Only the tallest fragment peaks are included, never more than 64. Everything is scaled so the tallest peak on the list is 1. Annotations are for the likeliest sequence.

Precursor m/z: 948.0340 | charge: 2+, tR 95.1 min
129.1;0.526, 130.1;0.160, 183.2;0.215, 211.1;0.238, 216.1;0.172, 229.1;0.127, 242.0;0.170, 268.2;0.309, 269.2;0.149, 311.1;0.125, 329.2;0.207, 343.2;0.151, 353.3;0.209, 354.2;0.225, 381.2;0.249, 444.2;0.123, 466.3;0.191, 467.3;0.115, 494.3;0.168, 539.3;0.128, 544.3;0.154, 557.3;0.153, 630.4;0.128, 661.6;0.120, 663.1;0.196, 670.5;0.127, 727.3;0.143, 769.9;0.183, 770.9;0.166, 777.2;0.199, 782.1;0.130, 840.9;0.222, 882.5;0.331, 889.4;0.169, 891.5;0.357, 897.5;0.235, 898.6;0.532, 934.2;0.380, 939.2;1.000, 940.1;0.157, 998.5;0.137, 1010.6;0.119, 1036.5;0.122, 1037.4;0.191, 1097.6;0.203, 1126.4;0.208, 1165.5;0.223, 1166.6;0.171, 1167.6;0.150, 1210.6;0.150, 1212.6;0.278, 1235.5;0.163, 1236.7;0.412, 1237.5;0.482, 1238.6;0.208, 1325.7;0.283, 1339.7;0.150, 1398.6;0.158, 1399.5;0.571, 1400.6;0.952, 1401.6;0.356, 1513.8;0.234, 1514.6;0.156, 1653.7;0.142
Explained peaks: 998.5 y8, 1210.6 y10, 1653.7 y14, 242.0 b2, 329.2 b3, 897.5 b8, 1010.6 b9, 661.6 b12^2, 557.3 y4-17, 311.1 b3-18, 939.2 precursor-18^2
Putative peptide: KISQMPVILTPLHFDR (prob. 0.35); something else (prob. 0.65)

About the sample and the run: Digestion enzyme: trypsin. Instrument: Orbitrap Fusion (fragmentation by HCD). The fragment scans are low resolution (about ±0.5 m/z).